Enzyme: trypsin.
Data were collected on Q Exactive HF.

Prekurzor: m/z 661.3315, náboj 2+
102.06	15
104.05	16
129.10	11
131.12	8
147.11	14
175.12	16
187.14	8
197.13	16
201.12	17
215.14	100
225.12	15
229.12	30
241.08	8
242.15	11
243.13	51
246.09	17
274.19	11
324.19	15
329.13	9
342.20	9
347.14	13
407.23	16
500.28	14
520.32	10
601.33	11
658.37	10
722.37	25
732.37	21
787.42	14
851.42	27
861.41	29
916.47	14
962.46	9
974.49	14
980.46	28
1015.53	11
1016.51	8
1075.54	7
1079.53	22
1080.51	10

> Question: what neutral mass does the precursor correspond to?
Applying (m/z − 1.00728) × 2 yields 1320.648 Da.

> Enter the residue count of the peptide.
11 residues in total.

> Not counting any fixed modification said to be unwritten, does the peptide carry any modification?
Yes, record oxidation on M9.

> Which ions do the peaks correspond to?
147.11 y1 +K | 407.23 y3 +M(ox)L | 520.32 y4 +I | 722.37 y6 +SD | 851.42 y7 +E | 980.46 y8 +E | 1079.53 y9 +V | 243.13 b2 +EI | 342.20 b3 +V | 129.10 y1-H2O | 658.37 y6-CH4SO | 787.42 y7-CH4SO | 916.47 y8-CH4SO | 962.46 y8-H2O | 1015.53 y9-CH4SO | 225.12 b2-H2O | 324.19 b3-H2O | 102.06 a1 | 215.14 a2 | 201.12 internal VE-CO | 229.12 internal VE | 104.05 imm(M)

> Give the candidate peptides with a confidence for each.
1) EIVEESDIM(ox)LK	confident
Another precursor seems to contribute: MNTLEMTPEVR (2+, m/z 660.82): 175.12 y1 | 246.09 b2 | 274.19 y2 | 347.14 b3 | 500.28 y4 | 601.33 y5 | 732.37 y6 | 861.41 y7 | 974.49 y8 | 1075.54 y9